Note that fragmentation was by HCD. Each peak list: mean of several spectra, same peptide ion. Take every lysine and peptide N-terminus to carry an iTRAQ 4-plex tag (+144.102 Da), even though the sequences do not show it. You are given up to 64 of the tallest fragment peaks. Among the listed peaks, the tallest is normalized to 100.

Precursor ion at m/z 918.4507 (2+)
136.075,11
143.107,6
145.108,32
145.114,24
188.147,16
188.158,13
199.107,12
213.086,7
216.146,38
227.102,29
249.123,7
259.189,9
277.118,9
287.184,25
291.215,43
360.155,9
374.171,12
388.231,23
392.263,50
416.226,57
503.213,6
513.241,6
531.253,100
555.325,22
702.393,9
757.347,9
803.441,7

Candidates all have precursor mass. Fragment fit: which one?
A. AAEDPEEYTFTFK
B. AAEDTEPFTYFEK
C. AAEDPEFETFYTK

Final answer: C, AAEDPEFETFYTK. Matched b and y ion counts: 6 for A, 5 for B and 10 for C.

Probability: 99%
Fragment annotation: 291.215 (y1) | 392.263 (y2) | 555.325 (y3) | 702.393 (y4) | 803.441 (y5) | 216.146 (b1) | 287.184 (b2) | 416.226 (b3) | 531.253 (b4) | 757.347 (b6) | 513.241 (b4-H2O) | 259.189 (a2) | 388.231 (a3) | 199.107 (internal-PE-CO) | 213.086 (internal-DP) | 227.102 (internal-PE) | 249.123 (internal-TF) | 277.118 (internal-EF) | 374.171 (internal-PEF) | 503.213 (internal-PEFE) | 136.075 (Y immonium) | 145.108 (cleaved tag)